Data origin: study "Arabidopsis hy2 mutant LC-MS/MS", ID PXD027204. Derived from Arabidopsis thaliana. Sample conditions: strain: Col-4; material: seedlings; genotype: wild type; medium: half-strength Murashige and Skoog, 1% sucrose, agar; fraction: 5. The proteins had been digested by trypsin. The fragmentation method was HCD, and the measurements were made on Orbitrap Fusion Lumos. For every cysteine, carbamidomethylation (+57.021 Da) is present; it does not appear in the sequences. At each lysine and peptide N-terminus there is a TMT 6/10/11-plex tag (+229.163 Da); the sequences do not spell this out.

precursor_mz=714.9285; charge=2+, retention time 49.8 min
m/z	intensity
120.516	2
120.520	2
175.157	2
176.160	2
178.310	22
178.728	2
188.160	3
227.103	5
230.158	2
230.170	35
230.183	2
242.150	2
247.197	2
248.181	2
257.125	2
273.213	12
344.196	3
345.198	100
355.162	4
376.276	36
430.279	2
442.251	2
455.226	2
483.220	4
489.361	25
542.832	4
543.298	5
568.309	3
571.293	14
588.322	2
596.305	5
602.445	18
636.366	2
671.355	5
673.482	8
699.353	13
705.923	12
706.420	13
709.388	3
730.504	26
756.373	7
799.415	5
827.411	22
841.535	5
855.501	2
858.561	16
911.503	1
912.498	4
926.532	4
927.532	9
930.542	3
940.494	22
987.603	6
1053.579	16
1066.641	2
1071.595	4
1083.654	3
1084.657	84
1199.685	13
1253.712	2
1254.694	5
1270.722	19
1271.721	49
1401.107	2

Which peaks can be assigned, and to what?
[(345.20, "b1"), (1084.66, "y8"), (376.28, "y1"), (230.17, "intact tag"), (730.50, "y5"), (489.36, "y2"), (827.41, "b6"), (940.49, "b7"), (602.45, "y3"), (858.56, "y6"), (1053.58, "b8"), (571.29, "b3"), (706.42, "parent-NH3++"), (699.35, "b4"), (705.92, "parent-H2O++"), (673.48, "y4"), (756.37, "b5"), (987.60, "y7"), (596.31, "internal PEQGAL"), (799.42, "a6"), (841.54, "y6-NH3"), (671.36, "a4"), (227.10, "internal PE"), (543.30, "a3"), (355.16, "internal PEQ"), (542.83, "y8++"), (483.22, "internal PEQGA"), (912.50, "a7"), (1066.64, "y8-H2O"), (442.25, "b2"), (257.13, "internal QGA"), (242.15, "internal GAL")]

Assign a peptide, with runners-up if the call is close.
DPEQGALLK (confidence 99%)